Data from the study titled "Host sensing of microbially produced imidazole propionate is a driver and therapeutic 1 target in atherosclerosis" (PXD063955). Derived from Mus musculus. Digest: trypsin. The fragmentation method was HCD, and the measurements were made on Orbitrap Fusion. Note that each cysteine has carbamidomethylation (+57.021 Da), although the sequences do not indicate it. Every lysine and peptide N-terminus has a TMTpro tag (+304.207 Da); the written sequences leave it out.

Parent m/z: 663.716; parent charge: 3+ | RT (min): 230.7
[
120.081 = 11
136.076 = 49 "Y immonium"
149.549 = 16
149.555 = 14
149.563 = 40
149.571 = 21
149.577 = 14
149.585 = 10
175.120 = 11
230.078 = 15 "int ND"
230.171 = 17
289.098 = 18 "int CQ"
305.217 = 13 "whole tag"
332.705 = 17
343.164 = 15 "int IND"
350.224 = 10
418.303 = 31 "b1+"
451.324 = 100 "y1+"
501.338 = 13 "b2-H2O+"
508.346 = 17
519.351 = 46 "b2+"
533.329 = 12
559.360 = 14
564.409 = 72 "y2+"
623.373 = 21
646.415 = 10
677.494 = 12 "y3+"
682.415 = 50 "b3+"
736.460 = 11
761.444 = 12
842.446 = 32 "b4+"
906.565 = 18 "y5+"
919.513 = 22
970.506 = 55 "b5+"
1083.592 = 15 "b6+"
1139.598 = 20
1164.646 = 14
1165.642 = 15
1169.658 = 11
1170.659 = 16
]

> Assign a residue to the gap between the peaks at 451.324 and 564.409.
Gap 113.085: leucine or isoleucine (L/I), residue mass 113.084.

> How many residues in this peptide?
11 residues in total.

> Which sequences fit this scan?
LTYCQINDIIK
Reliability: very high, 99%

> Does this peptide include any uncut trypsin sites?
No missed sites.